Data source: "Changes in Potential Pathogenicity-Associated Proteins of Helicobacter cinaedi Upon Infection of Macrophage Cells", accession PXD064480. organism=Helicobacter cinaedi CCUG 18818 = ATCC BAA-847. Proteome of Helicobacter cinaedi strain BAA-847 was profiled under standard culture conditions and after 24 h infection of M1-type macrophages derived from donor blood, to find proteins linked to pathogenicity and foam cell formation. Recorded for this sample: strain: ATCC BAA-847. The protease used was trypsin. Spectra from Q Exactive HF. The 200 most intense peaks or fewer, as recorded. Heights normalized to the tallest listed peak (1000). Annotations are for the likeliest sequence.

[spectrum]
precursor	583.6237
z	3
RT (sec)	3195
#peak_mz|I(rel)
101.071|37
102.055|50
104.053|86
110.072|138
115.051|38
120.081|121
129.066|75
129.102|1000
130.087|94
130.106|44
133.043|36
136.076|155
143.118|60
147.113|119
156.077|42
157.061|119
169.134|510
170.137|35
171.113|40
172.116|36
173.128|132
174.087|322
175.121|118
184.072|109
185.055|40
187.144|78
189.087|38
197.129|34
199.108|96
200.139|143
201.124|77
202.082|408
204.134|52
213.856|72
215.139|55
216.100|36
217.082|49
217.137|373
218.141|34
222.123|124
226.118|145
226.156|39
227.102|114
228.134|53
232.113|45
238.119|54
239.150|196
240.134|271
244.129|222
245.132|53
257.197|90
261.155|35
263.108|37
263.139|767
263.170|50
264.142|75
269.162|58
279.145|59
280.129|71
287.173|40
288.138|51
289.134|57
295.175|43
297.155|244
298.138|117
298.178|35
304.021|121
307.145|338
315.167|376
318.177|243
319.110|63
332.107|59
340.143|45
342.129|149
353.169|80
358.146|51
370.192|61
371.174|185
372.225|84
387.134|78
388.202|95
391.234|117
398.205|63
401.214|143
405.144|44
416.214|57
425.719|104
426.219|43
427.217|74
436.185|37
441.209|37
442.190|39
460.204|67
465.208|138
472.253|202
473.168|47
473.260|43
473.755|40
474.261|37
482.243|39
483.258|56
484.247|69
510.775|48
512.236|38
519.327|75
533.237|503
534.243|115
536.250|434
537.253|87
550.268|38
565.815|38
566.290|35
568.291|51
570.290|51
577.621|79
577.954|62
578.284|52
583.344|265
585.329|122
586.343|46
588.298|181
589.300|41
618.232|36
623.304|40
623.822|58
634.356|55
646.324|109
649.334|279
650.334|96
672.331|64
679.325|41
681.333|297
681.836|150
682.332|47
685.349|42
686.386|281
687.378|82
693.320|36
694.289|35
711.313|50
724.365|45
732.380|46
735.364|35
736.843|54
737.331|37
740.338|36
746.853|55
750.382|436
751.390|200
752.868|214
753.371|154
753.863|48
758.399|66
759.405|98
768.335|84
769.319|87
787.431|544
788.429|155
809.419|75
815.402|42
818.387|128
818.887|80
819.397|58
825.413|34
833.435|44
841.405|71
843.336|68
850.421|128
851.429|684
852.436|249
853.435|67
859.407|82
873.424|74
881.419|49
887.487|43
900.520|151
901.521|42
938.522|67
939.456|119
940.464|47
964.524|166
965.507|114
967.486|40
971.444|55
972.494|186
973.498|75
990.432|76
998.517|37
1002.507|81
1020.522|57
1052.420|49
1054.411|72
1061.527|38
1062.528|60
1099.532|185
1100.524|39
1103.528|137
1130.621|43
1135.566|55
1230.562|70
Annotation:
* 147.113 = y1
* 307.145 = y2
* 436.185 = y3
* 533.237 = y4
* 646.324 = y5
* 759.405 = y6
* 887.487 = y7
* 1130.621 = y9
* 565.815 = y9++
* 724.365 = y12++
* 752.868 = y13++
* 818.387 = y14++
* 1103.528 = b10
* 129.102 = y1-H2O
* 130.087 = y1-NH3
* 289.134 = y2-H2O
* 672.331 = y11-NH3++
* 371.174 = b4-H2O
* 217.137 = a2
* 577.621 = precursor-H2O+++
* 102.055 = E immonium
* 104.053 = M immonium
* 133.043 = C(cam) immonium
* 130.106 = y1-H2O 13C
* 218.141 = a2 13C
* 534.243 = y4 13C
* 577.954 = precursor-H2O+++ 13C
* 578.284 = precursor-H2O+++ 13C2
* 753.371 = y13++ 13C
* 818.887 = y14++ 13C
Top candidate: IMGSDDKDKLLPEC(cam)K, 99%
Theoretical neutral mass: 1747.8485 Da
Intensity explained: 20%
Organism: Helicobacter cinaedi
Order not fixed by the main ion series: S4-D6, K7-D8